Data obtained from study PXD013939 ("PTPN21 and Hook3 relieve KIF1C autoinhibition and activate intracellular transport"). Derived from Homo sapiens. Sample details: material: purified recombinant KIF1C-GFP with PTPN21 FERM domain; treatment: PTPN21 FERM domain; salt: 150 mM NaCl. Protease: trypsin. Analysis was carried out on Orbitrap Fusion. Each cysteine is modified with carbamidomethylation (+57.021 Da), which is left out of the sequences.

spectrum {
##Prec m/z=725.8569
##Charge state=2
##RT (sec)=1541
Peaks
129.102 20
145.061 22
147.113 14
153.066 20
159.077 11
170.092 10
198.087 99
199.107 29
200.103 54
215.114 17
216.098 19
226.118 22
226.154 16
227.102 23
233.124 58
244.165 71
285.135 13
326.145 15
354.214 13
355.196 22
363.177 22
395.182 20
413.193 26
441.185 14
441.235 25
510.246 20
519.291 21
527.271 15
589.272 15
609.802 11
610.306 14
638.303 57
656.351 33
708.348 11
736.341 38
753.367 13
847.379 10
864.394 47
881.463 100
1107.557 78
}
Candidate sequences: {"GSAQPEPQHFQPK": "99%"}
Mods: none
Elemental formula: C64H95N19O20
Precursor error: -0.6 ppm
Bonds covered: 8 of 12
Protein match: Kinesin-like protein KIF1C (KIF1C, O43896)
Position in protein: 1044-1056
Taxon: Homo sapiens
Observed mass: 1449.699 Da
Peptide ends: one end was not made by the enzyme
Residues whose order the peaks leave open: G1-S2, P5-E6, P7-Q8, F10-Q11
Fragment assignments: 129.102: y_1-H2O, 145.061: b_2, 147.113: y_1, 159.077: internal SA, 198.087: b_3-H2O, 199.107: internal PE-CO, 200.103: internal AQ, 216.098: b_3, 226.118: internal QP, 226.154: y_2-H2O, 227.102: internal PE, 244.165: y_2, 285.135: internal HF, 326.145: b_4-H2O, 354.214: y_3-H2O, 355.196: y_3-NH3, 363.177: internal PQH, 413.193: internal QHF, 441.235: y_7++, 510.246: internal PQHF, 519.291: y_4, 589.272: internal PEPQH, 609.802: y_10-NH3++, 610.306: y_10-NH3++ isotope, 638.303: internal PQHFQ, 656.351: y_5, 736.341: internal PEPQHF, 881.463: y_7, 1107.557: y_9